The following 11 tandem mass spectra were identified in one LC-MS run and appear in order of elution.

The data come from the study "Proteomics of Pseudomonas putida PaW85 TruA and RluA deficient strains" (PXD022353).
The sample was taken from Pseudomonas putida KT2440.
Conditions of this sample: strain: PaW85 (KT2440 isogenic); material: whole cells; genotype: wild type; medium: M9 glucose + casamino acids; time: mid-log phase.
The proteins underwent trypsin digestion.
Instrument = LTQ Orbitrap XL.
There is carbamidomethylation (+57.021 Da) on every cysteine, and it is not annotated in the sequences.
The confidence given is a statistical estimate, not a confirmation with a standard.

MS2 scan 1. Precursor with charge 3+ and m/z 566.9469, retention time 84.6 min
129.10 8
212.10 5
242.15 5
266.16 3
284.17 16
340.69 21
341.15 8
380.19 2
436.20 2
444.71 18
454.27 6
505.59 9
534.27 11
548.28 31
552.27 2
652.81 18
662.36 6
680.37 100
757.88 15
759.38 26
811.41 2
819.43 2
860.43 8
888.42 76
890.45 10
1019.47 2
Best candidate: YRVEPNEMPEGLHK (90%)
Modifications: none; Elemental formula: C74H115N21O23S; Bond coverage: 6 of 13; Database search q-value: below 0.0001; Protein match: Peptidase (ydcP, Q88H64); Position in protein: 378-391; Organism: Pseudomonas putida; Precursor neutral mass: 1697.819 Da
Annotation:
129.10 → y1-H2O
212.10 → internal PN
266.16 → y2-H2O
284.17 → y2
340.69 → y6++
341.15 → internal EPN
380.19 → b6++
436.20 → b7-NH3++
444.71 → b7++
454.27 → y4
534.27 → internal PEGLH
548.28 → b4
662.36 → y6-H2O
680.37 → y6
759.38 → b6
811.41 → y7
860.43 → a7
888.42 → b7
1019.47 → b8

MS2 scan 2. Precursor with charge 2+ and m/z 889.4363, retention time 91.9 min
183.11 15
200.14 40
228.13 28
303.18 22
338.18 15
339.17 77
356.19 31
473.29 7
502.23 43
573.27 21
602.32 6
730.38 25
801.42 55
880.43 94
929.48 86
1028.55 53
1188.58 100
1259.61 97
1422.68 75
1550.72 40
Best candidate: QVQYACVQAQEAVQR (99%)
Modifications: only the fixed ones; Elemental formula: C74H120N24O25S; Bond coverage: 11 of 14; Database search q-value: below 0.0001; Protein match: DUF1993 domain-containing protein (PP_5531, A0A140FW85); Position in protein: 54-68; Organism: Pseudomonas putida; Precursor neutral mass: 1776.858 Da
Annotation:
200.14 → a2
228.13 → b2
303.18 → y2
338.18 → b3-H2O
339.17 → b3-NH3
356.19 → b3
473.29 → y4
502.23 → b4-NH3
573.27 → b5-NH3
602.32 → y5
730.38 → y6
801.42 → y7
880.43 → parent-H2O++
929.48 → y8
1028.55 → y9
1188.58 → y10
1259.61 → y11
1422.68 → y12
1550.72 → y13

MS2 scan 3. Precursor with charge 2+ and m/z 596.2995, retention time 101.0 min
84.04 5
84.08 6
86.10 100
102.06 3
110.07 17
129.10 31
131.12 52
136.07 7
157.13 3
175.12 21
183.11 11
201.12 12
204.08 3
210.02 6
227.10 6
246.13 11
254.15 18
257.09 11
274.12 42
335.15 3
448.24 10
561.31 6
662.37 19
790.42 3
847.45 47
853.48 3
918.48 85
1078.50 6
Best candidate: LCAGQTLLCR (99%)
Modifications: only the fixed ones; Elemental formula: C48H86N16O15S2; Bond coverage: 9 of 9; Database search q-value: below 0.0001; Protein match: Putative 3-methyladenine DNA glycosylase (PP_4812, Q88DL3); Position in protein: 131-140; Organism: Pseudomonas putida; Precursor neutral mass: 1190.584 Da
Annotation:
84.04 → imm. Q-NH3
86.10 → imm. L/I
175.12 → y1
246.13 → a2
274.12 → b2
335.15 → y2
448.24 → y3
561.31 → y4
662.37 → y5
790.42 → y6
847.45 → y7
918.48 → y8
1078.50 → y9

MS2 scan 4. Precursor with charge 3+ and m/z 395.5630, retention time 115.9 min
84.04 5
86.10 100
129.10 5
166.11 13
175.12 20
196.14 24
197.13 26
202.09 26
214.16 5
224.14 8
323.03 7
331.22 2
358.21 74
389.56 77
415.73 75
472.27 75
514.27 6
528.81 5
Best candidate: QLLDALAERR (99%)
Modifications: none; Elemental formula: C50H89N17O16; Bond coverage: 6 of 9; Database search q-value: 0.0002; Protein match: Dihydroorotate dehydrogenase (quinone) (pyrD, Q88L40); Position in protein: 191-200; Organism: Pseudomonas putida; Precursor neutral mass: 1183.667 Da
Annotation:
84.04 → imm. E-H2O
86.10 → imm. L/I
166.11 → y2++
175.12 → y1
214.16 → a2
224.14 → b2-H2O
331.22 → y2
358.21 → y6++
389.56 → parent-H2O+++
415.73 → y7++
472.27 → y8++
514.27 → y4-NH3
528.81 → y9++

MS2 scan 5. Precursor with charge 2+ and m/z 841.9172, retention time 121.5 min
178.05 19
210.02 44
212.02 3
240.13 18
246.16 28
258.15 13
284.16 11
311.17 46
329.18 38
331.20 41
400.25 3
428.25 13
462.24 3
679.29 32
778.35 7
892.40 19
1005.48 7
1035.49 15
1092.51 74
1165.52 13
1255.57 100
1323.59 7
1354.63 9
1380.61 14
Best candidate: GVTAVYGGGLCTVSDAR (90%)
Modifications: only the fixed ones; Elemental formula: C70H115N21O25S; Bond coverage: 6 of 16; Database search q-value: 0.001; Protein match: Purine nucleoside phosphorylase (yfiH, Q88Q72); Position in protein: 208-224; Organism: Pseudomonas putida; Precursor neutral mass: 1681.820 Da
Annotation:
240.13 → b3-H2O
246.16 → y2
258.15 → b3
311.17 → b4-H2O
329.18 → b4
400.25 → a5
428.25 → b5
1035.49 → b11
1092.51 → y11
1255.57 → y12
1354.63 → y13
Another precursor seems to contribute: STLGGTCLNVGCMPSK [z=2] - y3 331.20, y4 462.24, y6 679.29, y7 778.35, y8 892.40, y9 1005.48, y12 1323.59

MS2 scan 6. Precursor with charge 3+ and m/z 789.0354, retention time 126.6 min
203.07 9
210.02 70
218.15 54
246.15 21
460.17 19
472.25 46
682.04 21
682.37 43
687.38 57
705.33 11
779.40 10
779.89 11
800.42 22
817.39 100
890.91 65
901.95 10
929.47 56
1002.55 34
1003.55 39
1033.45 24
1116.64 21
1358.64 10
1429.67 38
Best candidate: IADGDLM[+15.9949]GFDASQVEAEKPEAR (90%)
Modifications: oxidation on M7; Elemental formula: C99H157N27O38S; Bond coverage: 7 of 21; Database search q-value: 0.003; Protein match: ATP-dependent RNA helicase RhlE (rhlE, Q88D48); Position in protein: 372-393; Organism: Pseudomonas putida; Precursor neutral mass: 2364.084 Da
Annotation:
246.15 → y2
472.25 → y4
779.89 → y14-H2O++
800.42 → y7
817.39 → y15++
890.91 → y16++
929.47 → y8
1429.67 → y13

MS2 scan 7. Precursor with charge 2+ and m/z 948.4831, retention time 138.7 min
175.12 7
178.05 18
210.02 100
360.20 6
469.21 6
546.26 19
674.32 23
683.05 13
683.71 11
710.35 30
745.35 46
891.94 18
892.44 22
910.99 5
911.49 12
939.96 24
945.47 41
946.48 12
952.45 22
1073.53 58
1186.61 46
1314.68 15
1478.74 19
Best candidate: LPDQQQIQSIAQGEANR (99%)
Modifications: none; Elemental formula: C78H130N26O29; Bond coverage: 10 of 16; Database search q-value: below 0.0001; Protein match: Motility protein fimV (fimV, Q88LE1); Position in protein: 206-222; Organism: Pseudomonas putida; Precursor neutral mass: 1894.952 Da
Annotation:
175.12 → y1
360.20 → y3
469.21 → internal PDQQ
546.26 → y5
674.32 → y6
710.35 → b6
745.35 → y7
891.94 → y16++
892.44 → y16++ 13C
939.96 → parent-NH3++
945.47 → y9
1073.53 → y10
1186.61 → y11
1314.68 → y12

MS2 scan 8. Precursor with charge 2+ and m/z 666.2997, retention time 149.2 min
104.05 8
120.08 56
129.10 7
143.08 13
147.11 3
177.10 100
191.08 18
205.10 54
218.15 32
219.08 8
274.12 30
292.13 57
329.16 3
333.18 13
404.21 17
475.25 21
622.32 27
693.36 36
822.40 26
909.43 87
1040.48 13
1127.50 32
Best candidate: GFSMSEAFAADAK (99%)
Modifications: none; Elemental formula: C58H86N14O20S; Bond coverage: 11 of 12; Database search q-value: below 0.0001; Protein match: Glucose-6-phosphate isomerase 1 (pgi1, Q88LW9); Position in protein: 28-40; Organism: Pseudomonas putida; Precursor neutral mass: 1330.585 Da
Annotation:
104.05 → imm. M
120.08 → imm. F
129.10 → y1-H2O
143.08 → internal AA
147.11 → y1
177.10 → a2
191.08 → internal SM-CO
205.10 → b2
218.15 → y2
219.08 → internal SM
274.12 → b3-H2O
292.13 → b3
333.18 → y3
404.21 → y4
475.25 → y5
622.32 → y6
693.36 → y7
822.40 → y8
909.43 → y9
1040.48 → y10
1127.50 → y11

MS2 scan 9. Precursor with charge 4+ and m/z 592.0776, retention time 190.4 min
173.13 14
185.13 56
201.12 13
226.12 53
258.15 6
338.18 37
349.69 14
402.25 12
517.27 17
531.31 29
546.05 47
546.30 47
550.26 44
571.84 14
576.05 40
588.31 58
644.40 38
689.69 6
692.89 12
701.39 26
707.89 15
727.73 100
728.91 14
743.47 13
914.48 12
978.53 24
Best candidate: LAPQKDWAANQGVDKVLAALEK (90%)
Modifications: none; Elemental formula: C106H173N29O32; Bond coverage: 8 of 21; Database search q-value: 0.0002; Protein match: Catalase-peroxidase (katG, Q88GQ0); Position in protein: 515-536; Organism: Pseudomonas putida; Precursor neutral mass: 2364.281 Da
Annotation:
185.13 → b2
226.12 → internal PQ
258.15 → y2-H2O
531.31 → y5
546.05 → y20++++
546.30 → y20++++ 13C
571.84 → y11++
644.40 → y6
692.89 → y13++
727.73 → y20+++
743.47 → y7
914.48 → y17++
978.53 → y18++

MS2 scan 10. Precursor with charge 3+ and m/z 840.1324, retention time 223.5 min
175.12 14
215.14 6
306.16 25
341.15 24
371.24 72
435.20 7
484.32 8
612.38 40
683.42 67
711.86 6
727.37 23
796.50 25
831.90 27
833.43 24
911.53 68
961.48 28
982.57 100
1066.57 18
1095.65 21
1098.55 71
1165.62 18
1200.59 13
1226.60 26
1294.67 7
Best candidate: FGGSVATHPLVVEQLADLAQIPVR at M+1 (90%)
Modifications: none; Elemental formula: C114H185N31O33; Bond coverage: 12 of 23; Precursor neutral mass: 2517.375 Da (M+1 peak)
Annotation:
175.12 → y1
371.24 → y3
484.32 → y4
612.38 → y5
683.42 → y6
711.86 → b14++
796.50 → y7
911.53 → y8
982.57 → y9
1066.57 → b11
1095.65 → y10
1165.62 → b12
1294.67 → b13

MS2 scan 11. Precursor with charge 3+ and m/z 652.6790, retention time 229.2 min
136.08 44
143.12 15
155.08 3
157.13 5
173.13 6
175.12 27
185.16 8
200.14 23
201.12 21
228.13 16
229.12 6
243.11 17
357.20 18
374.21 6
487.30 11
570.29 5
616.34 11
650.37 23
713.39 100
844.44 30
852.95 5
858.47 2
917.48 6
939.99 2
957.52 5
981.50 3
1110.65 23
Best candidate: NIDNILSQTLMPELAQR (99%)
Modifications: none; Elemental formula: C83H142N24O28S; Bond coverage: 9 of 16; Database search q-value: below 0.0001; Protein match: Protein ClpV1 (clpV, Q88IA4); Position in protein: 833-849; Organism: Pseudomonas putida; Precursor neutral mass: 1955.015 Da
Annotation:
173.13 → internal LS-CO
175.12 → y1
200.14 → a2
201.12 → internal LS
228.13 → b2
229.12 → internal ID
357.20 → y6++
374.21 → y3
487.30 → y4
570.29 → b5
616.34 → y5
713.39 → y6
844.44 → y7
957.52 → y8
981.50 → b9-H2O